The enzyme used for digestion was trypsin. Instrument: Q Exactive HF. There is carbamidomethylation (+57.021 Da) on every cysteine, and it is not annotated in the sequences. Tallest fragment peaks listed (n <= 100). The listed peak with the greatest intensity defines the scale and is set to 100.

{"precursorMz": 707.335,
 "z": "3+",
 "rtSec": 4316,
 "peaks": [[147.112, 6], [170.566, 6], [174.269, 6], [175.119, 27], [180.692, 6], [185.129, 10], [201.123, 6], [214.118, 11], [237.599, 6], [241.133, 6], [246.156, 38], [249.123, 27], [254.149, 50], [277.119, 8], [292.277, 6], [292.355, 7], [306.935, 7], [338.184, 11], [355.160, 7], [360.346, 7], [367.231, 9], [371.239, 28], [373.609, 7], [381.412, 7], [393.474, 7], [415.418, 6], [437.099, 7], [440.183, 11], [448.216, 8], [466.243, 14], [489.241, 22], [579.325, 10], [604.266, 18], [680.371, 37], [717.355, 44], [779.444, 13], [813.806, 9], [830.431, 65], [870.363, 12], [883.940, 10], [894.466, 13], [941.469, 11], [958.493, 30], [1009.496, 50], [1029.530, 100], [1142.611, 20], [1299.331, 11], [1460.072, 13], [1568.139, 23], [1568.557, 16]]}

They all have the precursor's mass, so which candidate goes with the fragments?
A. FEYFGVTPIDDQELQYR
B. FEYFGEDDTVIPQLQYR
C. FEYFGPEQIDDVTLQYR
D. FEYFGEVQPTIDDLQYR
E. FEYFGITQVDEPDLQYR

C, peptide FEYFGPEQIDDVTLQYR. Matched b and y ions: 6 for A, 6 for B, 11 for C, 6 for D and 6 for E.

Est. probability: 0.99
Peak assignments:
- 175.119: y1
- 249.123: a2
- 277.119: b2
- 338.184: y2
- 355.160: internal-PEQ
- 440.183: b3
- 466.243: y3
- 579.325: y4
- 680.371: y5
- 779.444: y6
- 870.363: b7
- 894.466: y7
- 1009.496: y8
Probably co-isolated: ASILAQILDQDAR (2+, m/z 707.39): y2 246.156, y4 489.241, y5 604.266, y6 717.355, y8 958.493, y9 1029.530, y10 1142.611